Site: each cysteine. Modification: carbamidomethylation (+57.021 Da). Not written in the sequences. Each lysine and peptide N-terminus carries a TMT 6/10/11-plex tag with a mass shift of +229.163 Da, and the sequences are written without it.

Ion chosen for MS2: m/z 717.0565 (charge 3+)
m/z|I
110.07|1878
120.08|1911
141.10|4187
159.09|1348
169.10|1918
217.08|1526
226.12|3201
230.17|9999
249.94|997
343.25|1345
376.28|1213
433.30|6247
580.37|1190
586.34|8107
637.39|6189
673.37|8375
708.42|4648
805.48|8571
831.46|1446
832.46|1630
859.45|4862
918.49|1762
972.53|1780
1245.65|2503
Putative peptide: LQDSWITDGVPAGFGK
Confidence: very high, 99%
Next best: none close
PTMs: only the fixed ones
Intensity explained: 90%
Bonds covered: 11 of 15
Observed mass: 2148.148 Da
Order taken from the database: Q2-D3, T7-V10
Fragment matches: immonium F = 120.08; int(PA-CO) = 141.10; immonium W = 159.09; int(PA) = 169.10; int(TD) = 217.08; int(PAG) = 226.12; tag ion = 230.17; b1 = 343.25; y1 = 376.28; y2 = 433.30; y3 = 580.37; b3 = 586.34; y4 = 637.39; b4 = 673.37; y5 = 708.42; y6 = 805.48; a5 = 831.46; b5 = 859.45; b6 = 972.53

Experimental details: The material is from Danio rerio. Conditions of this sample: material: liver; time: 21 days exposure. Peptides were produced with trypsin as the protease. Mass spectrometer: Q Exactive.